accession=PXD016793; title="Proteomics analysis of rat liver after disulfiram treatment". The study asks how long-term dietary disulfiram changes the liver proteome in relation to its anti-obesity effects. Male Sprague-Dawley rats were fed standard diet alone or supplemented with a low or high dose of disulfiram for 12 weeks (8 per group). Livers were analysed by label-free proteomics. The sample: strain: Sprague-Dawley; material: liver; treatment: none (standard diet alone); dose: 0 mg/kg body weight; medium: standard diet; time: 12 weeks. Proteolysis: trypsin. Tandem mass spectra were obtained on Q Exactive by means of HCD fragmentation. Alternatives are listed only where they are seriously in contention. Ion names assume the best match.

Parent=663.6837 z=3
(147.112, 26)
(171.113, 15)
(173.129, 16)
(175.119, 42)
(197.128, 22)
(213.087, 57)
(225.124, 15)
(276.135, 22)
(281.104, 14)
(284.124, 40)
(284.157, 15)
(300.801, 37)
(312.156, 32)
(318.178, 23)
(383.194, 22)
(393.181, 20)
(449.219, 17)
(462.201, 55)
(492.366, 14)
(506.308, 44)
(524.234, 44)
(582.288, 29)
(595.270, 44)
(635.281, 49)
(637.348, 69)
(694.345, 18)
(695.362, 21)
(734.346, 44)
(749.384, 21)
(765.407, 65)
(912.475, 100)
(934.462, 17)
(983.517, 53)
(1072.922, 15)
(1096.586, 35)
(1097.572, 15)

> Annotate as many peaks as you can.
| m/z | ion |
|---|---|
| 175.12 | y1+ |
| 506.31 | y4+ |
| 637.35 | y5+ |
| 765.41 | y6+ |
| 912.48 | y7+ |
| 983.52 | y8+ |
| 1096.59 | y9+ |
| 225.12 | b2+ |
| 312.16 | b3+ |
| 524.23 | b5+ |
| 595.27 | b6+ |
| 694.35 | b7+ |
| 197.13 | a2+ |
| 284.16 | a3+ |
| 171.11 | internal AV |
| 213.09 | internal PD |
| 276.14 | internal FQ |
| 284.12 | internal PDA |
| 383.19 | internal PDAV |
| 582.29 | internal PDAVAQ |

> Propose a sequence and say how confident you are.
(-17.03)-QLSPDAVAQLAFQMAFLR, probability 99%

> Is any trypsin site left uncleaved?
There are none.

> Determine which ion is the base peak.
m/z 912.475: y7+, the last 7 residues (FQMAFLR), charge 1+.